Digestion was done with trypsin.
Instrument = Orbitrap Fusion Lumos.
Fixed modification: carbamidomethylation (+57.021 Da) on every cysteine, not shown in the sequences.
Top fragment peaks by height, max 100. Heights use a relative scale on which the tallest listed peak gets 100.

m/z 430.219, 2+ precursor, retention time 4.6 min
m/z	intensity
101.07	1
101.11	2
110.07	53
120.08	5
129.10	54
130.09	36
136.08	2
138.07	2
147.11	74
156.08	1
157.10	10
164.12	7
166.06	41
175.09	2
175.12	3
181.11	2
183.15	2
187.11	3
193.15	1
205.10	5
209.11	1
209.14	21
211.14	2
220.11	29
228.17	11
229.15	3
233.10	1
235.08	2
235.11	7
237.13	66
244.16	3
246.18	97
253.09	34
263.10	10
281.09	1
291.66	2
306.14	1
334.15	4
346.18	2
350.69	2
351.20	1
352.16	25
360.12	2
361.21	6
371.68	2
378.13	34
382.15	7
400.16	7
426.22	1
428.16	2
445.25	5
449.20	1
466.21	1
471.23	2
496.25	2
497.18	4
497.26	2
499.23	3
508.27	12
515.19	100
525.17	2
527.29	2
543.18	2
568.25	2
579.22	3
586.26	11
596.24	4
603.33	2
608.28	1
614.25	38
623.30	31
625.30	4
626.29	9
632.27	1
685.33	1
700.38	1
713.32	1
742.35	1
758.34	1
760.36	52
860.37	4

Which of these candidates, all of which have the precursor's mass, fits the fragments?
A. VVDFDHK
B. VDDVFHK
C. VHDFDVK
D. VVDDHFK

Pick C, VHDFDVK. A count of matched b and y ions gives 3 for A, 3 for B, 11 for C and 3 for D.

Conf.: confident
Fragment ions: internal HDFD = 515.19, y2 = 246.18, y1 = 147.11, b2 = 237.13, y1-H2O = 129.10, imm(H) = 110.07, y6 = 760.36, b5 = 614.25, y1-NH3 = 130.09, internal DFD = 378.13, internal HD = 253.09, y5 = 623.30, b3 = 352.16, a2 = 209.14, y4 = 508.27, y2-H2O = 228.17, a5 = 586.26, internal DF = 263.10, internal DF-CO = 235.11, internal HDF = 400.16, y3 = 361.21, imm(F) = 120.08, b3-H2O = 334.15, b5-H2O = 596.24, y2-NH3 = 229.15, b4 = 499.23, a4 = 471.23, imm(K) = 101.11, y6-H2O(2+) = 371.68, b6 = 713.32, y6-H2O = 742.35, a6 = 685.33